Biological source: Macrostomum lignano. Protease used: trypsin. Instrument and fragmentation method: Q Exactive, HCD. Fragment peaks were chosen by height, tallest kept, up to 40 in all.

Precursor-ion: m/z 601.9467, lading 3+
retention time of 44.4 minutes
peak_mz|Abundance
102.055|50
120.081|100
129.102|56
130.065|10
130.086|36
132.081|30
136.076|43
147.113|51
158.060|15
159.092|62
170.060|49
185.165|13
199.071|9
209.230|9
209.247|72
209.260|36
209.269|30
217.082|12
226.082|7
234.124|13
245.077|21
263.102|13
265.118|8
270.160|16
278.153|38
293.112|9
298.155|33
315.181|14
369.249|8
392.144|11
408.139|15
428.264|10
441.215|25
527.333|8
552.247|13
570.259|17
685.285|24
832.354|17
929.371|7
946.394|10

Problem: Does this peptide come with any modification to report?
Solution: No.

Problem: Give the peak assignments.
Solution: 102.06: immonium E, 120.08: immonium F, 129.10: y1-H2O, 130.09: y1-NH3, 136.08: immonium Y, 147.11: y1, 159.09: immonium W, 199.07: int(SE-H2O), 217.08: int(SE), 245.08: int(DE), 263.10: int(FD), 265.12: int(EY-CO), 278.15: y2, 293.11: int(EY), 298.16: b2-NH3, 315.18: b2, 392.14: int(FDE), 408.14: int(DEY), 428.26: b3, 441.22: y3, 527.33: b4, 552.25: y4-H2O, 570.26: y4, 685.29: y5, 832.35: y6, 929.37: y7-NH3, 946.39: y7

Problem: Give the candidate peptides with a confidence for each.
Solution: WKLVDSENFDEYMK
Reliability: 99%

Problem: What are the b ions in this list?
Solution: b2, b3 and b4.

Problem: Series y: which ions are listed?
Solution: y1, y2, y3, y4, y5, y6 and y7.

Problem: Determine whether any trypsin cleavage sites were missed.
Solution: 1 missed, following K2.